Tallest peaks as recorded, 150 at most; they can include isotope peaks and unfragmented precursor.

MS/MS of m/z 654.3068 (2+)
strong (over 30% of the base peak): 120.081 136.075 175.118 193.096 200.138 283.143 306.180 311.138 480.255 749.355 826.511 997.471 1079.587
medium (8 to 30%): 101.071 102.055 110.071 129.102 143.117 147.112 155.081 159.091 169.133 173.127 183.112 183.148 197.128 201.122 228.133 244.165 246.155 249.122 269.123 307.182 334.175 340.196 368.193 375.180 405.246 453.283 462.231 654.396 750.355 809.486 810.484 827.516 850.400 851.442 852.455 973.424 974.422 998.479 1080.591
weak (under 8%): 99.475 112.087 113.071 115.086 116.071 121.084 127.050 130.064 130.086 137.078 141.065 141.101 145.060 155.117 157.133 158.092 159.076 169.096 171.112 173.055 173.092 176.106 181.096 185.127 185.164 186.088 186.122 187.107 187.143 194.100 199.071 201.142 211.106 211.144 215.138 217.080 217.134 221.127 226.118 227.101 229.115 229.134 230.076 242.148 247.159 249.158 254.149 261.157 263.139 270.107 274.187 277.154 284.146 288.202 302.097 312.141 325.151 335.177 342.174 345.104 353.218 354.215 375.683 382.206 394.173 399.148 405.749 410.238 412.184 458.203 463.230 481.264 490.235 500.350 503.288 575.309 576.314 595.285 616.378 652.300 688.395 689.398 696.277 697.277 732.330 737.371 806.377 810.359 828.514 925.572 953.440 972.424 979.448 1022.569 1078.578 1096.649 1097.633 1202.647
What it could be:
- FYFTPGDTGFR	confident, 99%
Mods: none; Theoretical neutral mass: 1306.5982 Da; Precursor error: +0.6 ppm; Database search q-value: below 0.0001; Species: Phaeodactylum tricornutum; Observed mass: 1306.599 Da
Fragment assignments:
120.081  Imm-F
749.355  y7
283.143  a2
136.075  Imm-Y
311.138  b2
175.118  y1
480.255  y4
997.471  y9
750.355  y7 isotope
850.400  y8
375.180  y7++
155.081  internal-PG
249.122  internal-FT
998.479  y9 isotope
221.127  internal-FT-CO
652.300  y6
121.084  Imm-F isotope
158.092  y1-NH3
284.146  a2 isotope
159.076  internal-TG
732.330  y7-NH3
141.065  internal-TG-H2O
137.078  Imm-Y isotope
412.184  internal-YFT
112.087  Imm-R-NH3
173.055  internal-GD
490.235  y9-H2O++
199.071  internal-DT-H2O
458.203  b3
217.080  internal-DT
312.141  b2 isotope
145.060  internal-GD-CO
394.173  internal-YFT-H2O
595.285  y5
375.683  y7++ isotope
270.107  internal-PGD
Likely co-fragmented peptide: NLGGLYIIGTER (2+, m/z 653.36): b2 228.133, b4 342.174, y4 462.231, y5 575.309, y6 688.395, y10 1078.578

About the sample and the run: The sample analysed here came from Phaeodactylum tricornutum. Digestion protease: trypsin. Analysis was carried out on Q Exactive Plus.